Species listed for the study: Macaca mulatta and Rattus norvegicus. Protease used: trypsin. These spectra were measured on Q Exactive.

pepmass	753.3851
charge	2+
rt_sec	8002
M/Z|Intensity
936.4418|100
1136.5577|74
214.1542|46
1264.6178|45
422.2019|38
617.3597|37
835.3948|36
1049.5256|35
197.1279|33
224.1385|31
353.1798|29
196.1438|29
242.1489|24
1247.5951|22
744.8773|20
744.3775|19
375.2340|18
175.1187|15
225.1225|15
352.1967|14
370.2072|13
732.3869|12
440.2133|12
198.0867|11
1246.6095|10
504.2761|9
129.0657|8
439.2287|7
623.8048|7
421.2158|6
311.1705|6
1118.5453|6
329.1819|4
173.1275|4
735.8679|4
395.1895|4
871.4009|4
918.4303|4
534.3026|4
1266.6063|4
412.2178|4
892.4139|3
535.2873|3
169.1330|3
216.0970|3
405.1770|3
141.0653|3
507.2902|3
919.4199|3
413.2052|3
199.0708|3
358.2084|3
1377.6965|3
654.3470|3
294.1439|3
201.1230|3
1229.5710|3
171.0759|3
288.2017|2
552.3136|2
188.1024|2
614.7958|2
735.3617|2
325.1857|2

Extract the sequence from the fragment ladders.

The precursor ion at m/z 753.3851 carries charge 2+, so its neutral mass is 1504.756 Da.

Reading from the C-terminal end, the y series starts at water plus a proton (19.018):
y1 175.1187: +156.1009 = R
y2 288.2017: +113.0830 = L/I
y3 375.2340: +87.0323 = S
y4 504.2761: +129.0421 = E
y5 617.3597: +113.0836 = L/I
y6 732.3869: +115.0272 = D
y7 835.3948: +103.0079 = C
y8 936.4418: +101.0470 = T
y9 1049.5256: +113.0838 = L/I
y10 1136.5577: +87.0321 = S
y11 1264.6178: +128.0601 = Q
y12 1377.6965: +113.0787 = L/I
End of the y ladder to MH+: 128.07 = Q

Beginning at a proton (1.007), read the b ions from the N-terminus:
b2 242.1489: +241.1416 = a gap that may be L/I + Q (this step gives no order)
b3 370.2072: +128.0583 = Q

The peptide in the match is QLQSLTCDLESLR, at 1504.756 Da by calculation. The masses do not tell L from I, so that choice is not read from the ladders.

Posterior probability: 99%
Peak annotations:
- y(1), 175.1187
- y(2), 288.2017
- y(3), 375.2340
- y(4), 504.2761
- y(5), 617.3597
- y(6), 732.3869
- y(7), 835.3948
- y(8), 936.4418
- y(9), 1049.5256
- y(10), 1136.5577
- y(11), 1264.6178
- y(12), 1377.6965
- b(2), 242.1489
- b(3), 370.2072
- y(3)-NH3, 358.2084
- y(8)-H2O, 918.4303
- y(8)-NH3, 919.4199
- y(10)-H2O, 1118.5453
- y(11)-H2O, 1246.6095
- y(11)-NH3, 1247.5951
- y(11)-H2O^2, 623.8048
- b(2)-H2O, 224.1385
- b(2)-NH3, 225.1225
- b(3)-H2O, 352.1967
- b(3)-NH3, 353.1798
- b(4)-H2O, 439.2287
- b(4)-NH3, 440.2133
- b(5)-H2O, 552.3136
- b(6)-NH3, 654.3470
- b(8)-H2O, 871.4009
- a(2), 214.1542
- precursor-H2O^2, 744.3775
- int. SL-CO, 173.1275
- int. QS-CO, 188.1024
- int. QS-H2O, 198.0867
- int. SL, 201.1230
- int. QS, 216.0970
- int. LQS-H2O, 311.1705
- int. LQS, 329.1819
- int. SLTC, 405.1770
- precursor-H2O^2+i, 744.8773